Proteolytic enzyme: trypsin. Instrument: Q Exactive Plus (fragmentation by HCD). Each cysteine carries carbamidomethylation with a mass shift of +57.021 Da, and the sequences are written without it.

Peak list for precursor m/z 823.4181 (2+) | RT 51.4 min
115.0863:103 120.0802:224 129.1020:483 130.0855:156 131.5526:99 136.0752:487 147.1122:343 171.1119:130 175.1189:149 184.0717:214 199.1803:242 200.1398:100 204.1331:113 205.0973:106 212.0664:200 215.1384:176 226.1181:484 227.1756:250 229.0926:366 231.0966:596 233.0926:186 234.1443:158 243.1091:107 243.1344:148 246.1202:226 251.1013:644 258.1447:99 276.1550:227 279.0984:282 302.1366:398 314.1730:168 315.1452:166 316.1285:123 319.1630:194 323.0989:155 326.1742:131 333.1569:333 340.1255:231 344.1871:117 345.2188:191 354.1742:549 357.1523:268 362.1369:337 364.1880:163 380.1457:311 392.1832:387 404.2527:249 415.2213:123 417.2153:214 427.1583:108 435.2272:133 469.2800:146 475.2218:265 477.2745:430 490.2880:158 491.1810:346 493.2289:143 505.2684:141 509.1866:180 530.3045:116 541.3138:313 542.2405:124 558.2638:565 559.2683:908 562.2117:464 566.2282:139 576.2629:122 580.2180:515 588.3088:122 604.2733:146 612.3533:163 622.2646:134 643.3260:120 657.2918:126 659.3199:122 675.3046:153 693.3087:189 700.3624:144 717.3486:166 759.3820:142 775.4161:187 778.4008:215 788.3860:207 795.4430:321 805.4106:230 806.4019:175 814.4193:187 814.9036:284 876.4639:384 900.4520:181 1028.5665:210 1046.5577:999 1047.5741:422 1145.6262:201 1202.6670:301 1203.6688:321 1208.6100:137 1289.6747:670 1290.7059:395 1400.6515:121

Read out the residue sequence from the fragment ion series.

The 2+ precursor at m/z 823.4181 corresponds to a neutral mass of 1644.822 Da.

y fragments, read from the C-terminus, starting with one water and one proton (19.018):
y1 147.1122: +128.0944 = K
y2 234.1443: +87.0321 = S
y4 404.2527: +170.1084 = a gap (could be A + V, or G + L/I, in either order)
y5 541.3138: +137.0611 = H
y6 612.3533: +71.0395 = A
y7 775.4161: +163.0628 = Y
y8 876.4639: +101.0478 = T
y10 1046.5577: +170.0938 = a gap (could be A + V, or G + L/I, in either order)
y11 1145.6262: +99.0685 = V
y12 1202.6670: +57.0408 = G
Step from the last y ion to MH+: 443.16 = an open gap

Here is the b series, read from the N-terminus and starting from a proton (1.007):
b2 229.0926: +228.0853 = a gap (could be M + P, or N + N, in either order)
b3 357.1523: +128.0597 = Q
b? 657.2918: +300.1395 = a gap (could be H + Y, or N + W, in either order)

Given the precursor mass, the b ion at 357.1523 and the y ion at 1202.6670 break bonds that are 87.02 apart: S
Given the precursor mass, the b ion at 657.2918 and the y ion at 1046.5577 break bonds that are 57.01 apart: G
Given the precursor mass, the b ion at 657.2918 and the y ion at 876.4639 break bonds that are 113.08 apart: L/I

These steps get as far as [228.0853 Da]QSGVGLTYAH[170.1084 Da]SK, leaving the gaps open. I and L are not distinguished.

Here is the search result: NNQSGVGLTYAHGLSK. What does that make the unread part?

- NN: calculated 228.086, observed 228.0853
- GL: calculated 170.106, observed 170.1084
The whole peptide comes to 1644.822 Da, against 1644.822 measured.

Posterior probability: 99%
Fragment annotation: 1046.5577 [y10], 1289.6747 [y13], 136.0752 [immonium Y], 129.1020 [y1-18], 876.4639 [y8], 229.0926 [b2], 147.1122 [y1], 1203.6688 [y12 iso1], 541.3138 [y5], 1202.6670 [y12], 814.9036 [precursor-17^2+], 357.1523 [b3], 404.2527 [y4], 340.1255 [b3-17], 1028.5665 [y10-18], 1145.6262 [y11], 212.0664 [b2-17], 814.4193 [precursor-18^2+], 775.4161 [y7], 612.3533 [y6], 234.1443 [y2], 130.0855 [y1-17], 700.3624 [y14-18^2+], 435.2272 [int(GLTY)], 657.2918 [b7], 427.1583 [b4-17], 258.1447 [int(GLS)]